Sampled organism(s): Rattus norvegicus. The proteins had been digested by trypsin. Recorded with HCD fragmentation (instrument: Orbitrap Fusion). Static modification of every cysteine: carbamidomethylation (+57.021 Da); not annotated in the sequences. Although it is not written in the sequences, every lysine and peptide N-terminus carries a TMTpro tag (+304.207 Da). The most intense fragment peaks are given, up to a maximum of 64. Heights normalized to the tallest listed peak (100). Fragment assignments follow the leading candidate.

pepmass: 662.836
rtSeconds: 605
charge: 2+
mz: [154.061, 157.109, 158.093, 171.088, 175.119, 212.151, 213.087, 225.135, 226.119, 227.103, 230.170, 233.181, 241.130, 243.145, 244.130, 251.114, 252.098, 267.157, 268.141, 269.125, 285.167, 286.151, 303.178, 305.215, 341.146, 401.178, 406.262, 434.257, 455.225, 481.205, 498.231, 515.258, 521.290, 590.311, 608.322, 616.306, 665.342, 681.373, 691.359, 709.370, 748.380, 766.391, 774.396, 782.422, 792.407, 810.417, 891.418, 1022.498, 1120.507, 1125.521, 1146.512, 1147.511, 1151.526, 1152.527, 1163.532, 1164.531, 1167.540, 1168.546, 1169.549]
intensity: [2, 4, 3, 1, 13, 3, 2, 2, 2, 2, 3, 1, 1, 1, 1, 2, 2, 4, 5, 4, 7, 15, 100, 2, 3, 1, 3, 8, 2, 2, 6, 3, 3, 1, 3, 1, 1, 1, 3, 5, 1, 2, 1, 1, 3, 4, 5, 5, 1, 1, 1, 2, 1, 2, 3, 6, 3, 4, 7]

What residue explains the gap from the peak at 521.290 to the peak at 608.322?
Taking the difference yields 87.032, in agreement with serine (S), residue mass 87.032.

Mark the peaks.
- y1, 175.119
- y2, 303.178
- y4, 515.258
- y5, 616.306
- y8, 891.418
- b1, 434.257
- b2, 521.290
- b3, 608.322
- b4, 709.370
- b5, 810.417
- b7, 1022.498
- y1-H2O, 157.109
- y1-NH3, 158.093
- y2-H2O, 285.167
- y2-NH3, 286.151
- y3-NH3, 401.178
- y4-NH3, 498.231
- b3-H2O, 590.311
- b4-H2O, 691.359
- b5-H2O, 792.407
- a1, 406.262
- a4, 681.373
- a5, 782.422
- PD internal, 213.087
- PDQ internal, 341.146
- tag ion, 305.215

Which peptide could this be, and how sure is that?
ESSTTPDQR
Posterior probability: 99%

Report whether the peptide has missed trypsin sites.
The peptide contains none.

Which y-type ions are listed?
y1, y2, y4, y5 and y8.

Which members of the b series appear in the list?
b1, b2, b3, b4, b5 and b7.